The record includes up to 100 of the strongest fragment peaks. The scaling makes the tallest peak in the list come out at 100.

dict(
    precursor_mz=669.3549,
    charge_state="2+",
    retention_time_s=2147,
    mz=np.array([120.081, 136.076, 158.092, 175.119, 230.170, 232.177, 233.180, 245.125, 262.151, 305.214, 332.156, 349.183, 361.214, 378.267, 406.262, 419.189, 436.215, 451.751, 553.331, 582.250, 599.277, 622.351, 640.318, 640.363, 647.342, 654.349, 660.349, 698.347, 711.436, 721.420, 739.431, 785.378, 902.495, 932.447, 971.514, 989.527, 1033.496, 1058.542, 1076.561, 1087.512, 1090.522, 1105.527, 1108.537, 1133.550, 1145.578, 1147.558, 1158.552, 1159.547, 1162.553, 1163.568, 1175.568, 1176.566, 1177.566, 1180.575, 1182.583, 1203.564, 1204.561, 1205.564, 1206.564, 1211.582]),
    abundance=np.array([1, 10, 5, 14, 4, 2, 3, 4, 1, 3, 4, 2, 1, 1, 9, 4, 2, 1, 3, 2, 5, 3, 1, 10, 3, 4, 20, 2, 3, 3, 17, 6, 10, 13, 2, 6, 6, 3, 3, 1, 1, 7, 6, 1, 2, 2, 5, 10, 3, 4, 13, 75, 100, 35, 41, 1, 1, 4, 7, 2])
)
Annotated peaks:
mz,ion
175.12,y1 +R
262.15,y2 +S
349.18,y3 +S
436.22,y4 +S
599.28,y5 +Y
698.35,y6 +V
785.38,y7 +S
932.45,y8 +F
406.26,b1 +(tmtpro)-T
553.33,b2 +F
640.36,b3 +S
739.43,b4 +V
902.50,b5 +Y
989.53,b6 +S
1076.56,b7 +S
158.09,y1-NH3
245.13,y2-NH3
332.16,y3-NH3
419.19,y4-NH3
582.25,y5-NH3
622.35,b3-H2O
721.42,b4-H2O
971.51,b6-H2O
1058.54,b7-H2O
1145.58,b8-H2O
378.27,a1
711.44,a4
660.35,precursor-H2O++
120.08,immonium F
136.08,immonium Y
305.21,whole tag
Candidate peptides:
1. (tmtpro)-TFSVYSSSR (99%)
Modifications: a TMTpro tag on the N-terminus
Molecular formula: C53[13C]7H93N13[15N]2O19
Theoretical neutral mass: 1336.6948 Da
Matched intensity: 33%
Bond coverage: 8 of 8
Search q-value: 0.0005
Source protein: Vacuolar protein sorting-associated protein 51 homolog (Vps51, Q3UVL4)
Location: 647-655
Observed mass: 1336.695 Da
Order not fixed by the main ion series: none

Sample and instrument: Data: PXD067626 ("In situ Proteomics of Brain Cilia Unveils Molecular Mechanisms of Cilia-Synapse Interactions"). Species of origin: Mus musculus. Sample details: extract: streptavidin-enriched biotinylated proteins; fraction: fraction 8. Protease used: trypsin. For these spectra the fragmentation method was HCD.